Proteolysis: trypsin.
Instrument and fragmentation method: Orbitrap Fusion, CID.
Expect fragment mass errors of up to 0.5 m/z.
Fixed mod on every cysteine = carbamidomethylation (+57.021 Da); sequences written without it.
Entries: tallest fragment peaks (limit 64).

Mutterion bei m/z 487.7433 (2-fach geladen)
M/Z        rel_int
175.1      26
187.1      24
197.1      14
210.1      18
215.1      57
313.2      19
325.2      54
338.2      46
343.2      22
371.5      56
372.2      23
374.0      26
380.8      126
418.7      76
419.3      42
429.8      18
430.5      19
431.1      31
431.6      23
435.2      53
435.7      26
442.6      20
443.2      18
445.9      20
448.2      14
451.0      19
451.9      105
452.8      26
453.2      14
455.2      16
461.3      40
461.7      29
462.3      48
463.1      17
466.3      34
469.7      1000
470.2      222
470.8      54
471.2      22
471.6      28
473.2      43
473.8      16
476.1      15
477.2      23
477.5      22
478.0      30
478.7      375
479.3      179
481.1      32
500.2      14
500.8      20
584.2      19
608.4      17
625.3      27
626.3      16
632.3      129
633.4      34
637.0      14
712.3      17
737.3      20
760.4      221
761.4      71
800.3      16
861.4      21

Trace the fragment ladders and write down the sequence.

Precursor (2+) at m/z 487.7433: neutral mass 973.472 Da.

The y series is read from the C-terminus and starts from water plus a proton (19.018):
y1 175.1: +156.1 = R
y2 338.2: +163.1 = Y
y4 632.3: +294.1 = a gap (could be F + F, or F + M(+15.99), or M + Y, or M(+15.99) + M(+15.99), in either order)
y5 760.4: +128.1 = K/Q
y6 861.4: +101.0 = T
From the last y ion to the whole peptide (MH+): 113.1 = L/I

b series, read from the N-terminus, beginning at a proton (1.007):
b2 215.1: +214.1 = a gap (could be D + V, or L/I + T, in either order)
b3 343.2: +128.1 = K/Q

From these steps alone: LT(K/Q){294.1}YR. L stands for leucine or isoleucine, which have the same mass.

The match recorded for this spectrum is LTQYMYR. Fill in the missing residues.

294.1 = YM (calculated 294.104)
Calculated mass 973.469 Da; observed 973.472 Da.

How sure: 99%
Assignments: 175.1 y1 +R, 338.2 y2 +Y, 632.3 y4 +YM, 760.4 y5 +Q, 380.8 y5^2, 861.4 y6 +T, 215.1 b2 +LT, 343.2 b3 +Q, 325.2 b3-H2O, 187.1 a2, 478.7 parent-H2O^2, 633.4 y4 13C, 761.4 y5 13C